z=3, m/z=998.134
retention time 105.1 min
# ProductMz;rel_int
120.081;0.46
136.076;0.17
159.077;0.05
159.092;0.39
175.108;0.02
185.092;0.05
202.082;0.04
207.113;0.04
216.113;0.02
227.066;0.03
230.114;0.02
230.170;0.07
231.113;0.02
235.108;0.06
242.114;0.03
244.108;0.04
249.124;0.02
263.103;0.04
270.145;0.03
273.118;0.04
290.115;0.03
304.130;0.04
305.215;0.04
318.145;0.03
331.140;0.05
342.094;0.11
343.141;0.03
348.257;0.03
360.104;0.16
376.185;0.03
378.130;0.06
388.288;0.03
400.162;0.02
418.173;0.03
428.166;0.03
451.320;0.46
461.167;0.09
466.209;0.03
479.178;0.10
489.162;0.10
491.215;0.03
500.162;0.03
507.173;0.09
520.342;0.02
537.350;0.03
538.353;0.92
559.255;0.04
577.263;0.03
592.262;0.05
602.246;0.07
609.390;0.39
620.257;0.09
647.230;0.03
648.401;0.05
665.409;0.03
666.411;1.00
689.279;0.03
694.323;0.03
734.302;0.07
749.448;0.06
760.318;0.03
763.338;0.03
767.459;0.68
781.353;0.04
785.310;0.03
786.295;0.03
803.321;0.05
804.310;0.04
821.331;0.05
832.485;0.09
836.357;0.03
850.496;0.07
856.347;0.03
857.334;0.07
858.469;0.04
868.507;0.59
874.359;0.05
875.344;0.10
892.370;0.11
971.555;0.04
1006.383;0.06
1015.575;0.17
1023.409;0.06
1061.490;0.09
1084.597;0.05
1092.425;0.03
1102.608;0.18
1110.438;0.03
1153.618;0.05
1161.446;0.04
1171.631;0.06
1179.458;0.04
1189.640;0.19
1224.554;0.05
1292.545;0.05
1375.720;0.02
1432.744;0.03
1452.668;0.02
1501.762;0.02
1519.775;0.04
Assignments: 451.320 = y1 +K[TMTpro], 538.353 = y2 +S, 609.390 = y3 +A, 666.411 = y4 +G, 767.459 = y5 +T, 868.507 = y6 +T, 1015.575 = y7 +F, 1102.608 = y8 +S, 1189.640 = y9 +S, 1375.720 = y10 +W, 1432.744 = y11 +G, 1519.775 = y12 +S, 360.104 = b3 +EDD, 507.173 = b4 +F, 620.257 = b5 +L, 734.302 = b6 +N, 821.331 = b7 +S, 892.370 = b8 +A, 1023.409 = b9 +M, 1110.438 = b10 +S, 520.342 = y2-H2O, 648.401 = y4-H2O, 749.448 = y5-H2O, 850.496 = y6-H2O, 1084.597 = y8-H2O, 1171.631 = y9-H2O, 1501.762 = y12-H2O, 227.066 = b2-H2O, 342.094 = b3-H2O, 489.162 = b4-H2O, 602.246 = b5-H2O, 803.321 = b7-H2O, 804.310 = b7-NH3, 874.359 = b8-H2O, 875.344 = b8-NH3, 1006.383 = b9-NH3, 1092.425 = b10-H2O, 1179.458 = b11-H2O, 1292.545 = b12-H2O, 479.178 = a4, 592.262 = a5, 159.077 = internal SA, 202.082 = internal NS, 207.113 = internal SF-CO, 216.113 = internal GW-CO, 230.114 = internal TGA, 231.113 = internal FT-H2O, 235.108 = internal SF, 244.108 = internal GW, 249.124 = internal FT, 263.103 = internal DF, 273.118 = internal NSA, 290.115 = internal SAM, 331.140 = internal SGW, 376.185 = internal DFL, 378.130 = internal DDF, 418.173 = internal SGWS, 491.215 = internal DDFL, 120.081 = imm. F, 136.076 = imm. Y, 159.092 = imm. W, 305.215 = cleaved tag
Putative peptide: EDDFLNSAMSSLYSGWSSFTTGASK[TMTpro] (0.99)
Formula: C125[13C]7H195N29[15N]2O46S
Theoretical neutral mass: 2991.3769 Da
Share of listed intensity explained: 85%
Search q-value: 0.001
Stretches of unproven order: E1-D3, S11-Y13

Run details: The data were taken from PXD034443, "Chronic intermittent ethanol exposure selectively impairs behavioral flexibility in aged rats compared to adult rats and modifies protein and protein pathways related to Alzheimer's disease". The material is from Rattus norvegicus. The sample: material: hippocampus; time: young adult (8 weeks old at start); tmt mix: ethanol gavage and water gavage rats; fraction: 11. The proteins were cleaved with trypsin. The spectra were recorded on Q Exactive HF.